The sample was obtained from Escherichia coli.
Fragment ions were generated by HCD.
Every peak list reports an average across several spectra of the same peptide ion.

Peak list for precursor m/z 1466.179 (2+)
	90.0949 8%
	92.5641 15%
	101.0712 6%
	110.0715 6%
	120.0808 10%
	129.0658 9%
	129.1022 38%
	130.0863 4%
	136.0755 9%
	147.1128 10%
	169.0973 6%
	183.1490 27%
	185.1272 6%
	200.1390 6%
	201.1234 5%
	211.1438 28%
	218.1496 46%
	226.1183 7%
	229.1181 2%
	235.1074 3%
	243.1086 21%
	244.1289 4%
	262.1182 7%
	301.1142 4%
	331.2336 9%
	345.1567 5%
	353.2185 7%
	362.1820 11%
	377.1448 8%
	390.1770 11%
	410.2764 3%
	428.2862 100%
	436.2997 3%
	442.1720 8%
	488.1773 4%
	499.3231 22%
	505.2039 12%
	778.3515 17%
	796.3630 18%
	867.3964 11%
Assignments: 428.2862 y4+, 218.1496 y2+, 129.1022 y1-H2O+, 211.1438 int PL, 183.1490 int PL-CO, 499.3231 y5+, 243.1086 b3+, 796.3630 b7+, 778.3515 b7-H2O+, 505.2039 b5+, 390.1770 b4+, 362.1820 a4+, 867.3964 b8+, 120.0808 imm. F, 147.1128 y1+, 331.2336 y3+, 136.0755 imm. Y, 129.0658 b2+, 377.1448 int NFD, 353.2185 int APLA, 262.1182 int NF, 169.0973 int AP, 101.0712 a2+, 200.1390 y2-H2O+, 185.1272 int LA, 201.1234 y2-NH3+, 488.1773 b5-NH3+, 301.1142 int GQD, 244.1289 int DK, 130.0863 y1-NH3+, 410.2764 y4-H2O+, 235.1074 int YA, 229.1181 int DI
First choice: GANFDKYAGQDIVSN[Deamidated]ASC[Carbamidomethyl]TTN[Deamidated]CLAPLAK (90%)
Modified residues: deamidation on N15, carbamidomethylation on C18 and deamidation on N21; Calculated monoisotopic mass: 2930.3426 Da; Intensity explained: 90%; Bond coverage: 11 of 27